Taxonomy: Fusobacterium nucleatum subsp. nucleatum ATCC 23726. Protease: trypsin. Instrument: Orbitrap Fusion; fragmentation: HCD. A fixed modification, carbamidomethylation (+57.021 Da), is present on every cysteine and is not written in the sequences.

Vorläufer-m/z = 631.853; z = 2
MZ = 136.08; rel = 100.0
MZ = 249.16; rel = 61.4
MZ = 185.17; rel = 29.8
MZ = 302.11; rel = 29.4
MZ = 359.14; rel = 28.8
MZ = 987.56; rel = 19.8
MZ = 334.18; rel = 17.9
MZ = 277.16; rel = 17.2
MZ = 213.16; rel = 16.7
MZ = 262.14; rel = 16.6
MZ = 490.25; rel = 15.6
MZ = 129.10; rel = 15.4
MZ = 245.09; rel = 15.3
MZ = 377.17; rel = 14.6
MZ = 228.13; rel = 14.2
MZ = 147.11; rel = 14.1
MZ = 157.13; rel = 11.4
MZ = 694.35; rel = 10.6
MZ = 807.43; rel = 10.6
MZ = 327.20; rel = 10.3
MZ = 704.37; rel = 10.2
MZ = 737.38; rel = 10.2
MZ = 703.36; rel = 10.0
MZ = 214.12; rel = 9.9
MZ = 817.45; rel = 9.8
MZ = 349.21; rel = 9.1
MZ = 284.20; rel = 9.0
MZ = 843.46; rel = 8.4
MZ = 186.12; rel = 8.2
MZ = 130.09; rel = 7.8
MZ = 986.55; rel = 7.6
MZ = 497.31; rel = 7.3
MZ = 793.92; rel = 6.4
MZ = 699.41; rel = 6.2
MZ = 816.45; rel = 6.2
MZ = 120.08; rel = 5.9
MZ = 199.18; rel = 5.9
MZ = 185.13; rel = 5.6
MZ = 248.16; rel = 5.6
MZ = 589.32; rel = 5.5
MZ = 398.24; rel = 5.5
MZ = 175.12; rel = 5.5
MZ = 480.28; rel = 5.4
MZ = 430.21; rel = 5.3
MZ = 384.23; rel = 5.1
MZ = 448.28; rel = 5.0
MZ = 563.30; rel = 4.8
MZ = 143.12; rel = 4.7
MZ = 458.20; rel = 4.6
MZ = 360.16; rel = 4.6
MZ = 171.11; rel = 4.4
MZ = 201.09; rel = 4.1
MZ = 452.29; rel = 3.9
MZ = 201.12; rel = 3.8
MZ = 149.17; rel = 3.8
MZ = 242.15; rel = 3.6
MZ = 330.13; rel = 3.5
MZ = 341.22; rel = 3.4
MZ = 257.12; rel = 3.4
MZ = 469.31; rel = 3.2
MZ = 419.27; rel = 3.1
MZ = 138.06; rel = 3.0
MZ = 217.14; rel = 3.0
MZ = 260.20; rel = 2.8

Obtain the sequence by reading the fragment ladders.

Converting the precursor at m/z 631.853 (2+) to neutral mass gives 1261.691 Da.

We read the y series from the C-terminus, starting from water plus a proton (19.018):
y1 147.11: +128.09 = K
y2 262.14: +115.03 = D
y3 377.17: +115.03 = D
y4 490.25: +113.08 = L/I
y5 589.32: +99.07 = V
y6 703.36: +114.04 = N
y7 816.45: +113.09 = L/I
y9 986.55: +170.10 = a mass that would fit A + V, or G + L/I
Subtract the last y ion from the whole peptide (MH+): 276.15 = a mass that would fit L/I + Y

The b series goes from the N-terminus, and its starting value is a proton (1.007):
b2 277.16: +276.15 = a mass that would fit L/I + Y
b3 334.18: +57.02 = G

Joining the ladders at b 334.18 and y 816.45: 113.08 = L/I

Together the steps give [276.15]GLLNVLDDK, with each open stretch written as its mass. Any L could be I.

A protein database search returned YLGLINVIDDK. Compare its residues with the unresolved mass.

276.15 Da is YL, whose residues add up to 276.147.
Calculated mass 1261.692 Da; observed 1261.691 Da.

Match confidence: almost certain, 99%
Fragment ions:
y_1-H2O	129.10
y_1-NH3	130.09
imm. Y	136.08
internal-LG-CO	143.12
y_1	147.11
internal-LG	171.11
internal-VI-CO	185.17
internal-NV-CO	186.12
internal-VI	213.16
internal-NV	214.12
internal-IN	228.13
a_2	249.16
y_2	262.14
b_2	277.16
internal-LGL	284.20
internal-INV	327.20
b_3	334.18
internal-LIN	341.22
y_3	377.17
internal-GLIN	398.24
y_4	490.25
y_5	589.32
y_6	703.36
y_7	816.45
y_9	986.55